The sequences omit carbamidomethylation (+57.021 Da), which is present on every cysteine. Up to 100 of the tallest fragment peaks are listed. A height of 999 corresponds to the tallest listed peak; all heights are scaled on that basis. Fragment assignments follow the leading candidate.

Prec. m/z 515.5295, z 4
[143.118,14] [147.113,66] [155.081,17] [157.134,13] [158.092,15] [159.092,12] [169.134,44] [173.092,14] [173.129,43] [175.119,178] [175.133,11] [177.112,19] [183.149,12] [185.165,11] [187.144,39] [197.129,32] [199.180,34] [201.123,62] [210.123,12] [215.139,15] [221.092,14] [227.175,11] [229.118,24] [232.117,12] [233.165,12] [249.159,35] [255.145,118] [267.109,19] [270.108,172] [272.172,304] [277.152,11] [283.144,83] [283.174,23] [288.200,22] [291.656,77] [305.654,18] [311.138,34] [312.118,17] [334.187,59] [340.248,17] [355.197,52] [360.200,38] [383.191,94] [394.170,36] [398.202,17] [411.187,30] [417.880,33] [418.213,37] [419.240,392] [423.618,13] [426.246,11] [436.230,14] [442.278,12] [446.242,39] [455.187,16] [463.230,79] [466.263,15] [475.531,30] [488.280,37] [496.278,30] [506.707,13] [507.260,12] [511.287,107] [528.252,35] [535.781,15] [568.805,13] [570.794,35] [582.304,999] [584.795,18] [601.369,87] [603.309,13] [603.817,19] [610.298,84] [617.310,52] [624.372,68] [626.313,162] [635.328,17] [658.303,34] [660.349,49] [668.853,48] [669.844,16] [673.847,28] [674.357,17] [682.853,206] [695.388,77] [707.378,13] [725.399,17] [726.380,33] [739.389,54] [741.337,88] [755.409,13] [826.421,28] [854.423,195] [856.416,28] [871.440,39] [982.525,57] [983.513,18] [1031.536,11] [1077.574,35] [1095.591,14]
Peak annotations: 155.08 = int PG, 158.09 = y1-17, 169.13 = a2, 175.12 = y1, 197.13 = b2, 199.18 = int LL-28, 201.12 = int DL-28, 210.12 = y3^2+, 227.18 = int LL, 229.12 = int DL, 232.12 = b4^2+, 249.16 = int LY-28, 255.15 = y2-17, 267.11 = int HE, 270.11 = int PGD, 272.17 = y2, 277.15 = int LY, 283.14 = y4-17^2+, 283.17 = int KPG, 291.66 = y4^2+, 305.65 = b5^2+, 311.14 = int YF, 334.19 = b3, 383.19 = int PGDL, 398.20 = int KPGD, 417.88 = b11^3+, 418.21 = b11^3+ isotope, 419.24 = y3, 463.23 = b4, 496.28 = int PGDLL, 568.81 = b10^2+, 582.30 = y4, 610.30 = b5, 617.31 = b11-18^2+, 626.31 = b11^2+, 673.85 = b12-18^2+, 682.85 = b12^2+, 695.39 = y5, 725.40 = y12^2+, 741.34 = b6, 854.42 = b7, 982.53 = b8, 1077.57 = y9
Matches:
  PVHEFMLKPGDLLYFPR	confident
PTMs: none | Formula: C99H147N23O23S | Error: +6.2 ppm | Protein: Ribosomal oxygenase 2 (RIOX2, Q8IUF8) | Protein's organism: Homo sapiens | Order not fixed by the main ion series: P1-V2, P9-G10

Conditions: The sample derives from Homo sapiens. Recorded for this sample: material: glioblastoma cell line cells. Fragmentation by HCD.